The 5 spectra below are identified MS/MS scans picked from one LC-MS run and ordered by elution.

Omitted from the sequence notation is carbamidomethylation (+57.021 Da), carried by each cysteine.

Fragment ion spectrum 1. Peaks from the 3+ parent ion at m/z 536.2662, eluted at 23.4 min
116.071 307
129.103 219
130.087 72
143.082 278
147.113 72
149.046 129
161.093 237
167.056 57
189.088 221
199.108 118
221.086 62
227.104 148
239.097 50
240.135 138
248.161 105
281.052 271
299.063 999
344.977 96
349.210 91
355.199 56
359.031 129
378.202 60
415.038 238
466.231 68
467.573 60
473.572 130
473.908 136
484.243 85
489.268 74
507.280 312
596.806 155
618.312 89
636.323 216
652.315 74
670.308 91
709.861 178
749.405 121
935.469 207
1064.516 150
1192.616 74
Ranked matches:
#1 STPEKEGELEGTTTK	0.99
Precursor mass error: +2.1 ppm
Share of listed intensity explained: 57%
Precursor neutral mass: 1605.777 Da
What each peak is:
ion	m/z
y1 +K	147.113
y2 +T	248.161
y3 +T	349.210
y5 +GT	507.280
y6 +E	636.323
y7 +L	749.405
y9 +GE	935.469
y10 +E	1064.516
y11 +K	1192.616
y11++	596.806
y13++ +PE	709.861
y13+++	473.572
b2 +ST	189.088
y1-H2O	129.103
y1-NH3	130.087
y2-NH3++	116.071
y5-H2O	489.268
y6-H2O	618.312
a2	161.093
int. TP	199.108
int. PE	227.104
int. PEK	355.199
int. PEKE	484.243
int. PEKEGE	670.308
y13+++ iso1	473.908

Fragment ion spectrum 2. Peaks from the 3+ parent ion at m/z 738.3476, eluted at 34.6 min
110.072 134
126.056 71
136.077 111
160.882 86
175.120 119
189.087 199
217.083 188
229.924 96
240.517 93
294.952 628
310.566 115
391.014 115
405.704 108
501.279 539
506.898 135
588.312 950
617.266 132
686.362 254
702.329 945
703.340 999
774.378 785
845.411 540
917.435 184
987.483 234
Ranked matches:
#1 SEQSNGSVLHDAAAAADSPAGTR isolated at M+1	0.85
Share of listed intensity explained: 60%
Precursor neutral mass: 2212.021 Da (M+1 peak)
What each peak is:
ion	m/z
y1 +R	175.120
y5	501.279
y6 +S	588.312
y7 +D	703.340
y8 +A	774.378
y9 +A	845.411
y11 +AA	987.483
b2 +SE	217.083
a2	189.087
imm H	110.072

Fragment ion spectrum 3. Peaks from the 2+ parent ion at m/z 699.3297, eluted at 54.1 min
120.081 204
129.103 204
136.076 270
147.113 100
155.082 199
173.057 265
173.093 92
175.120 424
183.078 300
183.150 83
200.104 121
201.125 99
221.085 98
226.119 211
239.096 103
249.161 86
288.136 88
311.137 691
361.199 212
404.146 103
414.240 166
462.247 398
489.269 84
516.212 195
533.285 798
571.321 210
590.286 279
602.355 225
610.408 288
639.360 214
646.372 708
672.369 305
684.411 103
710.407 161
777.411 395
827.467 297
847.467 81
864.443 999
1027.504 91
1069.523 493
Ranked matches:
#1 [Acetyl]-EAQYSMLATWR	0.99
Precursor mass error: +0.2 ppm
Share of listed intensity explained: 48%
Precursor neutral mass: 1396.645 Da
What each peak is:
ion	m/z
y1 +R	175.120
y2 +W	361.199
y3 +T	462.247
y4 +A	533.285
y5 +L	646.372
y6 +M	777.411
y7 +S	864.443
y8 +Y	1027.504
b4-H2O	516.212
int. AT-H2O	155.082
int. AT	173.093
int. AQ	200.104
int. TW	288.136
imm Y	136.076

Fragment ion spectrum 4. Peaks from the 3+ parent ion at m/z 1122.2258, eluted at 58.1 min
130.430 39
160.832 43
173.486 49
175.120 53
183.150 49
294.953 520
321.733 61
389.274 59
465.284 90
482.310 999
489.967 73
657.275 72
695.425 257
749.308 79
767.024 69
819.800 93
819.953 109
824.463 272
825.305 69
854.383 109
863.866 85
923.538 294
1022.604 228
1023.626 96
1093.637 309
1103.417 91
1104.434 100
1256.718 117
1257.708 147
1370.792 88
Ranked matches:
#1 WEDSAHKPQSLDTDDPATLYAVVENVPPLR isolated at M+1	0.90
Share of listed intensity explained: 60%
Precursor neutral mass: 3363.656 Da (M+1 peak)
What each peak is:
ion	m/z
y1 +R	175.120
y4 +PPL	482.310
y6 +NV	695.425
y7 +E	824.463
y8 +V	923.538
y9 +V	1022.604
y10 +A	1093.637
y11 +Y	1256.718
y15++	819.953
b7	854.383
y4-NH3	465.284

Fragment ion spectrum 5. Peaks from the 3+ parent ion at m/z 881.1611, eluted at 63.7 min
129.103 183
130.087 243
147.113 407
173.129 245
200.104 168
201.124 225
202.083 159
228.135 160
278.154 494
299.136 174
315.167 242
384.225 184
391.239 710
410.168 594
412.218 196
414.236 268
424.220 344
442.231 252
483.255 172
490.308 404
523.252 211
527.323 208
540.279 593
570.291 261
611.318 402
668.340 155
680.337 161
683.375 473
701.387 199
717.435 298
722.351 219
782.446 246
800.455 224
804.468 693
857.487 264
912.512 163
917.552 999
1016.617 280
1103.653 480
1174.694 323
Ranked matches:
#1 SLSTAQLVQPSGGLQASVISNIVLMK	0.99
Precursor mass error: +3.6 ppm
Share of listed intensity explained: 79%
Precursor neutral mass: 2640.461 Da
What each peak is:
ion	m/z
y1 +K	147.113
y2 +M	278.154
y3 +L	391.239
y4 +V	490.308
y6 +NI	717.435
y7 +S	804.468
y8 +I	917.552
y9 +V	1016.617
y10 +S	1103.653
y11 +A	1174.694
y17++	857.487
b2 +SL	201.124
b7	701.387
b8 +V	800.455
y1-H2O	129.103
y1-NH3	130.087
y18-H2O++	912.512
b5-H2O	442.231
b6-H2O	570.291
b7-H2O	683.375
b8-H2O	782.446
a2	173.129
int. AQ	200.104
int. SN	202.083
int. VQ	228.135
int. PSGG	299.136
int. ISN	315.167
int. VQPS	412.218
int. TAQL	414.236
int. PSGGLQ	540.279

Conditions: The origin of the sample is Homo sapiens. The peptides come from proteins digested with trypsin. Fragmentation: HCD.